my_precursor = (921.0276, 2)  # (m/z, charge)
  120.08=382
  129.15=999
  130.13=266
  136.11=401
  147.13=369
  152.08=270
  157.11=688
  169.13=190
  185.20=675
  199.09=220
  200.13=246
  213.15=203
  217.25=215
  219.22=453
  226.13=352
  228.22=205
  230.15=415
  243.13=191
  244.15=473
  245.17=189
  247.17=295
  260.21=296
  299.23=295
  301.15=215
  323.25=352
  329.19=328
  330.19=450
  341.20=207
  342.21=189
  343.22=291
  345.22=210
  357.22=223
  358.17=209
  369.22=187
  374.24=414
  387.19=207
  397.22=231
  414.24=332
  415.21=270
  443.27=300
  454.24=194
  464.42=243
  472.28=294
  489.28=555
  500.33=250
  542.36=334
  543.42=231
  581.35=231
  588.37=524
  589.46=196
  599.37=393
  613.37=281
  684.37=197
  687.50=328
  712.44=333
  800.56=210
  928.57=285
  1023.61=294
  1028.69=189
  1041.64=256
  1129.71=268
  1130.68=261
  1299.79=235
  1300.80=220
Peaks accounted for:
mz,ion
147.13,y1+ +K
260.21,y2+ +L
374.24,y3+ +N
489.28,y4+ +D
588.37,y5+ +V
687.50,y6+ +V
800.56,y7+ +L
1028.69,y9+ +DI
1129.71,y10+ +T
1299.79,y12+ +GI
185.20,b2+ +AL
299.23,b3+ +N
414.24,b4+ +D
542.36,b5+ +K
599.37,b6+ +G
712.44,b7+ +I
928.57,b9+ +TD
1041.64,b10+ +I
129.15,y1-H2O+
243.13,y2-NH3+
357.22,y3-NH3+
472.28,y4-NH3+
397.22,b4-NH3+
581.35,b6-H2O+
1023.61,b10-H2O+
157.11,a2+
684.37,a7+
589.46,y5+ 13C
1300.80,y12+ 13C
Peptide call: ALNDKGITDILVVDNLK
Reliability: secure, 99%
Modifications: none | Calculated monoisotopic mass: 1840.0306 Da | Share of listed intensity explained: 51% | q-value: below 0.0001 | Protein match: ADP-L-glycero-D-manno-heptose-6-epimerase (hldD, P67911) | Location: 18-34 | Protein's organism: Escherichia coli | Precursor neutral mass: 1840.041 Da

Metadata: Species of origin: Escherichia coli. Sample details: material: cell pellet; medium: Mueller-Hinton II broth; time: overnight culture. Peptides were produced with trypsin as the protease. Instrument: Orbitrap Fusion Lumos, HCD. Fragment m/z values are accurate only to about 0.5.